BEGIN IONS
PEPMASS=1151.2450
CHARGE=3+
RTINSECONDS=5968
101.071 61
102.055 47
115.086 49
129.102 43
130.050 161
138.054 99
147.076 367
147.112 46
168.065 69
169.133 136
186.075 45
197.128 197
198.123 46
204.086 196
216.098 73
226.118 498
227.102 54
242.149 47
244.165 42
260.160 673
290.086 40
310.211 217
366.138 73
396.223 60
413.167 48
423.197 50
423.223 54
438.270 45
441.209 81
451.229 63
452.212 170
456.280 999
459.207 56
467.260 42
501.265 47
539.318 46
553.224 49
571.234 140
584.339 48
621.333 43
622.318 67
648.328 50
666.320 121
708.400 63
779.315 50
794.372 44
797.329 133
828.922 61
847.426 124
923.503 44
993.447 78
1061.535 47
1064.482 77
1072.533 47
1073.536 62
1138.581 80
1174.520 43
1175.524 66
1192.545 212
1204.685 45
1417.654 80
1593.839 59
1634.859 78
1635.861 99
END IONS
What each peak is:
147.08 y1
260.16 y2
456.28 y4
584.34 y5
571.23 b5
797.33 b7
993.45 b9
1064.48 b10
1192.55 b11
1417.65 b13
130.05 y1-NH3
242.15 y2-H2O
438.27 y4-H2O
553.22 b5-H2O
779.32 b7-H2O
1175.52 b11-NH3
102.06 a1
169.13 int PV-CO
197.13 int PV
198.12 int PQ-CO
216.10 int QS
226.12 int PQ
227.10 int EP
310.21 int PVL
396.22 int PVAQ
423.22 int PEPV
441.21 int QPQS
451.23 int QPQP
452.21 int EPQP
467.26 int QPQL
621.33 int PVAQPQ
622.32 int PEPVAQ
648.33 int PQPEPV
666.32 int PQPQSQ
708.40 int PQLQLQ
101.07 immonium Q
Proposed peptide: ESEPQPEPVAQPQPQSQPQLQLQSQSQPVLQ as its M+1 isotope
Confidence: good, 90%
Modified residues: none
Formula: C148H236N42O53
Monoisotopic mass: 3449.7063 Da
Protein's organism: Homo sapiens
Measured neutral mass: 3450.713 Da (M+1 peak)

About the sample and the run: The specimen is from Homo sapiens. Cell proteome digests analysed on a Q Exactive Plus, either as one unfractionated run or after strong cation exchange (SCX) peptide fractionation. Experimental condition: method: strong cation exchange fractionation; extract: strong cation exchange peptide fraction; fraction: SCX fraction 2. Fragmentation by HCD.